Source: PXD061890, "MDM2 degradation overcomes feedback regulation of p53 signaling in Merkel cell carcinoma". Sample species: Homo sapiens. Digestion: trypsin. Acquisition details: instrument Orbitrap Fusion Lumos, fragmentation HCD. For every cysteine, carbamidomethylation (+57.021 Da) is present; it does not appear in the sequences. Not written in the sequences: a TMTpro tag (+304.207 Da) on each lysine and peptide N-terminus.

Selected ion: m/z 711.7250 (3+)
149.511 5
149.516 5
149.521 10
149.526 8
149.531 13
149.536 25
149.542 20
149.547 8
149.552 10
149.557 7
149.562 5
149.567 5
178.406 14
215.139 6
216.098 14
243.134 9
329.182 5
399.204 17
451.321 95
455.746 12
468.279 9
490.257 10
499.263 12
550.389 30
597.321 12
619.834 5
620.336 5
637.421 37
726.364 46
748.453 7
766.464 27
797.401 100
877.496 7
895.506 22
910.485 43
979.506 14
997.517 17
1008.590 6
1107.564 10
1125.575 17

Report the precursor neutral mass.
2132.153 Da = 3 × (m/z − 1.00728).

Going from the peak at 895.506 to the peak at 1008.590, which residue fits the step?
The interval measures 113.084 and matches leucine or isoleucine (L/I), residue mass 113.084.

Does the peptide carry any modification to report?
No, none.

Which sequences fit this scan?
YEEALSQLEESVK (secure, 99%)

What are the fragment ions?
mz,ion
215.139,int. LE-CO
216.098,int. SQ
243.134,int. LE
329.182,int. LSQ
451.321,y1
468.279,b1
550.389,y2
597.321,b2
637.421,y3
726.364,b3
748.453,y4-H2O
766.464,y4
797.401,b4
877.496,y5-H2O
895.506,y5
910.485,b5
979.506,b6-H2O
997.517,b6
1008.590,y6
1107.564,b7-H2O
1125.575,b7